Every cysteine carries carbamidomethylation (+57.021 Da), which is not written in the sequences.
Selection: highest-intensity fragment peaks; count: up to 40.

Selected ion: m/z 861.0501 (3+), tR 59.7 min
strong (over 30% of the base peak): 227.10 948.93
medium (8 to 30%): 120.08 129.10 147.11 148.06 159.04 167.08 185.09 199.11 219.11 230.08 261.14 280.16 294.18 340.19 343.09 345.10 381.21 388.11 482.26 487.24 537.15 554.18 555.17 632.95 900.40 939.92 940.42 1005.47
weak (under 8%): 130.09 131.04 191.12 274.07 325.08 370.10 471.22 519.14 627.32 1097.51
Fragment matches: 147.11 y1 +K; 294.18 y2 +F; 381.21 y3 +S; 482.26 y4 +T; 900.40 y15^2; 948.93 y16^2 +P; 1005.47 y17^2 +L; 1097.51 y19^2 +PS; 159.04 b1 +[Carbamyl]-D; 274.07 b2 +D; 388.11 b3 +N; 129.10 y1-H2O; 130.09 y1-NH3; 939.92 y16-H2O^2; 940.42 y16-NH3^2; 370.10 b3-H2O; 554.18 b5-H2O; 555.17 b5-NH3; 131.04 a1; 167.08 PS-H2O internal; 185.09 PS internal; 199.11 PE-CO internal; 227.10 PE internal; 230.08 DN internal; 471.22 PPFE internal; 627.32 PPFER internal; 120.08 imm F
Sequence: [Carbamyl]-DDNPSLPPFERPEAEAMCTSFK
Posterior probability: 35%
Not ruled out: other [65%]

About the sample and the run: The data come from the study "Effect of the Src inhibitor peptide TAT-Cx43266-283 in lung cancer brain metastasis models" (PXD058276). The biological source of the sample is Mus musculus. Sample conditions: extract: phosphopeptides (titanium dioxide enrichment). The digestion used trypsin. Instrument: Q Exactive.